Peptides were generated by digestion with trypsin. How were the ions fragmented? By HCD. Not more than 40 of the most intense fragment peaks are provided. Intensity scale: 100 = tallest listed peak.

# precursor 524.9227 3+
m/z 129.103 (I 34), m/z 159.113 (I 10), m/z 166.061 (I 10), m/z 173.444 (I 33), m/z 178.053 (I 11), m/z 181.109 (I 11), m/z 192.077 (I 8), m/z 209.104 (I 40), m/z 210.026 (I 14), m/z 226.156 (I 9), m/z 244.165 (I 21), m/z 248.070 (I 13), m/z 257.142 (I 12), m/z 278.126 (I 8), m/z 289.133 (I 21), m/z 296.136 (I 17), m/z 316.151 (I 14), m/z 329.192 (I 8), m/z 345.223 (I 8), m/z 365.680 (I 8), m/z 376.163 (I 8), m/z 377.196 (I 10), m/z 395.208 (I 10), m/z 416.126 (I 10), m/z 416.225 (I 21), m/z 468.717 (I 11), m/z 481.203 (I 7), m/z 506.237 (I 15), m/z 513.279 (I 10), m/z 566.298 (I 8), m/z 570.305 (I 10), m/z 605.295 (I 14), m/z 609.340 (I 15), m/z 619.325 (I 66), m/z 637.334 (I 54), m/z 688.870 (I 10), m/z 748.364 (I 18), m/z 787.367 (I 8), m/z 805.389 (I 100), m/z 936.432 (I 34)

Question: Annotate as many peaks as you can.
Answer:
244.17 y2
619.33 y5
748.36 y6
805.39 y7
936.43 y8
468.72 y8²⁺
209.10 b2
296.14 b3
395.21 b4
637.33 b6
129.10 y1-H2O
226.16 y2-H2O
365.68 y6-H2O²⁺
787.37 y7-H2O
278.13 b3-H2O
377.20 b4-H2O
506.24 b5-H2O
181.11 a2
609.34 a6
248.07 int. SC(cam)
289.13 int. C(cam)K
316.15 int. SVE
376.16 int. SC(cam)K

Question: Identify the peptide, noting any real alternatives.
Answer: AHSVEIMGESC(cam)KPK
Assignment confidence: confident
Lower-ranked matches: none

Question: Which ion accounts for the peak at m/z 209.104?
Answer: The ion b2 accounts for m/z 209.104: the first 2 residues (AH), charge 1+.

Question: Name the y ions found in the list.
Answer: y2, y5, y6, y7 and y8.

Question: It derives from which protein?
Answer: Tudor domain-containing protein 6 (Tdrd6, F2Z429), residues 1209 to 1222.

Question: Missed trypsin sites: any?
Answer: There are none.